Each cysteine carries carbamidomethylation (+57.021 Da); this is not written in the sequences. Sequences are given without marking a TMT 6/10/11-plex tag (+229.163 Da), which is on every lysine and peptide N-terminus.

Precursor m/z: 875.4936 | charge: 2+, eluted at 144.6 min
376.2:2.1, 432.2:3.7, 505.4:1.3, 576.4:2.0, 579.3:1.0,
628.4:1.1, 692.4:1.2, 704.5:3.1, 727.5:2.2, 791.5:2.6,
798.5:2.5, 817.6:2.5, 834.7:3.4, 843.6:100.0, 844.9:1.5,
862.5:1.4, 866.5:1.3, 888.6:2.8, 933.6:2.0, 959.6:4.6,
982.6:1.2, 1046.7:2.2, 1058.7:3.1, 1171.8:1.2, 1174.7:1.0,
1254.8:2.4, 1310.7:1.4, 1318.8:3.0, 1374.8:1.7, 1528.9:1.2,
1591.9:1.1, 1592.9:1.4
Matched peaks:
y1 +K	376.2
y2 +E	505.4
y3 +A	576.4
y4 +Q	704.5
y5 +I	817.6
y6 +A	888.6
y7 +A	959.6
y8 +V	1058.7
y10 +M[Oxidation]I	1318.8
b2 +SD	432.2
b3 +M[Oxidation]	579.3
b4 +I	692.4
b5 +V	791.5
b6 +A	862.5
b7 +A	933.6
b8 +I	1046.7
b9 +Q	1174.7
b11 +AE	1374.8
Match: SDM[Oxidation]IVAAIQAEK
Certainty: confident
Mods: oxidation on M3; Precursor mass error: -1.2 ppm; Matched intensity: 25%; Peptide ends: one end was not made by the enzyme; Order taken from the database: S1-D2

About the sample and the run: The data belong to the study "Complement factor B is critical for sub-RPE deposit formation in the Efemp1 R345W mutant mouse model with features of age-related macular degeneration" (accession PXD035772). This sample is of Mus musculus origin. Whole eyes minus lens; reduction, alkylation, ethanol-chloroform precipitation, trypsin digestion, TMT11 labelling, pooled, high-pH reversed-phase fractionation into 12 fractions, SPS-MS3 on Orbitrap Fusion Lumos. Proteolysis: trypsin. Tandem mass spectra were obtained on Orbitrap Fusion Lumos by means of CID fragmentation. Fragment masses are of low resolution, good to about 0.5 m/z.